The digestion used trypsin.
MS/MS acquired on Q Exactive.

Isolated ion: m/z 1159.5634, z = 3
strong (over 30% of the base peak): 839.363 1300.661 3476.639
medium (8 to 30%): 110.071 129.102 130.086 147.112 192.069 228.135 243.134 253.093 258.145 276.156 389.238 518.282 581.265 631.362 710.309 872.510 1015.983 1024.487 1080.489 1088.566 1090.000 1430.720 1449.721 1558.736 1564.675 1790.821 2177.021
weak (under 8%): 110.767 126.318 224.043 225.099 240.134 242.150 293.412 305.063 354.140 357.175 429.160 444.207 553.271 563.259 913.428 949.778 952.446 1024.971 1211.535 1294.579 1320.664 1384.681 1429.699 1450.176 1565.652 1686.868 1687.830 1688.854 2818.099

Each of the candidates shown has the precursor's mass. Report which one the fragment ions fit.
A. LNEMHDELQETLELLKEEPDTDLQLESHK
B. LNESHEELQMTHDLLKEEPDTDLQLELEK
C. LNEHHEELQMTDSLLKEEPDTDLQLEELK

LNESHEELQMTHDLLKEEPDTDLQLELEK, labeled B. For the b and y ions, the match counts are 3 for A, 24 for B and 16 for C.

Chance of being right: 0.99
Interpreted peaks:
- y1, 147.112
- y2, 276.156
- y3, 389.238
- y4, 518.282
- y5, 631.362
- y7, 872.510
- y9, 1088.566
- y11, 1300.661
- y12, 1429.699
- y13, 1558.736
- y14, 1686.868
- b2, 228.135
- b3, 357.175
- b4, 444.207
- b5, 581.265
- b6, 710.309
- b7, 839.363
- b8, 952.446
- b9, 1080.489
- b10, 1211.535
- b13, 1564.675
- b15, 1790.821
- b17²⁺, 1024.487
- b18, 2177.021
- y1-H2O, 129.102
- y1-NH3, 130.086
- y2-H2O, 258.145
- b5-H2O, 563.259
- b11-H2O, 1294.579
- b17-NH3²⁺, 1015.983
- a5, 553.271
- internal-SH, 225.099
- internal-LQ, 242.150
- internal-EL, 243.134
- internal-HD, 253.093
- internal-ESH, 354.140
- internal-PDTD, 429.160
- imm(H), 110.071